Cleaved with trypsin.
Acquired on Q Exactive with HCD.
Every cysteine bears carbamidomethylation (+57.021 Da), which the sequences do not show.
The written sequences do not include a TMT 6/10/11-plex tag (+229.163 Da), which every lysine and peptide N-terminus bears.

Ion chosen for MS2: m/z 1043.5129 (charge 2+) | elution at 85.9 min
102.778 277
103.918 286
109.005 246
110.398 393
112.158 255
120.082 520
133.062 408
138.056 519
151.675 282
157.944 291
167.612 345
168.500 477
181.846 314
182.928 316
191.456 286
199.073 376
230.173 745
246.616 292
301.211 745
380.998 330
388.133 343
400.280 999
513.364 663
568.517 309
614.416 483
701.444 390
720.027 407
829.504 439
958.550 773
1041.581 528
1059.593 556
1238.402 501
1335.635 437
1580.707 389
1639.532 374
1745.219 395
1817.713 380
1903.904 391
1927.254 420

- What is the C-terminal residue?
  It is asparagine (N).

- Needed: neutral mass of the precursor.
  2085.011 Da, where the mass equals 2 times (m/z − 1.00728).

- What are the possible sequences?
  {"AVLTSQETLFGGSDCTGN": "99%"}

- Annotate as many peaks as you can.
  immonium F at 120.082, y1 at 133.062, whole tag at 230.173, b1 at 301.211, b2 at 400.280, b3 at 513.364, b4 at 614.416, b5 at 701.444, b6 at 829.504, b7 at 958.550, b8-H2O at 1041.581, b8 at 1059.593

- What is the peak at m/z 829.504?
  The peak at m/z 829.504 is b6: the first 6 residues (AVLTSQ), charge 1+.

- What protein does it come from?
  Serotransferrin (Tf, Q921I1, Mus musculus), residues 619 to 636; the same sequence is also encoded elsewhere (other genes: 1).